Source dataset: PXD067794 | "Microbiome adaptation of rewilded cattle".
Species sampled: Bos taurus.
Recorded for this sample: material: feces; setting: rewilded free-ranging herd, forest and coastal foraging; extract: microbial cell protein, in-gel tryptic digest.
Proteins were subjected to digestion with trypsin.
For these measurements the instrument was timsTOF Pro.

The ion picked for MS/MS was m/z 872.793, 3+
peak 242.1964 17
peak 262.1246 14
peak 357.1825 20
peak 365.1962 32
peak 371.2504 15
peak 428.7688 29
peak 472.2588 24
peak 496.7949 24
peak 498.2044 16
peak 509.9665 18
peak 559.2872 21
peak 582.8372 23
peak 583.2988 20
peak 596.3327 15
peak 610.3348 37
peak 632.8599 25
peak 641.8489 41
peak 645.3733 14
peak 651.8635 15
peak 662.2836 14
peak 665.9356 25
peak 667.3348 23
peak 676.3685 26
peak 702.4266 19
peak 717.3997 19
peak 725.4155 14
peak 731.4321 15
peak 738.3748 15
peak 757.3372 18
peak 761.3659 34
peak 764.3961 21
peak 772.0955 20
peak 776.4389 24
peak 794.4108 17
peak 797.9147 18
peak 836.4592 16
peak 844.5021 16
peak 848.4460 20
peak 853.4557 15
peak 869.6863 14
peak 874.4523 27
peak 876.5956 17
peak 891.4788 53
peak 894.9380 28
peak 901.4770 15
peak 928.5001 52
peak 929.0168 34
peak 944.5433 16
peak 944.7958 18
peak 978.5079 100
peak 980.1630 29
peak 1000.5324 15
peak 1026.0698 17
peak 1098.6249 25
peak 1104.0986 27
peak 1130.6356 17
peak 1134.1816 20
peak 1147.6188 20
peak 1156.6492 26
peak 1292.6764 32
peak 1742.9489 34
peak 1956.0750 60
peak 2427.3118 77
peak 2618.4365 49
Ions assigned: y12(2+) (610.3348) | b5 (662.2836) | y15-NH3(2+) (738.3748) | b6 (761.3659) | b7 (874.4523) | y8 (891.4788) | y18(2+) (928.5001) | y9 (978.5079) | y20-NH3(2+) (1026.0698) | y22-H2O(2+) (1147.6188) | y22(2+) (1156.6492) | b11-H2O (1292.6764) | y17 (1742.9489) | y23 (2427.3118)
Possible sequences: {"[Acetyl]-M[Oxidation]DPFLVLLHSVSAGLSSSDLTQLK": "probable, 90%"}
Molecular formula: C116H190N28O38S
Cleavages seen: 8 of 23
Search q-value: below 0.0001
Species: Bos taurus
Measured neutral mass: 2615.357 Da
Stretches of unproven order: P3-L5, L8-S12, A13-L15, S17-K24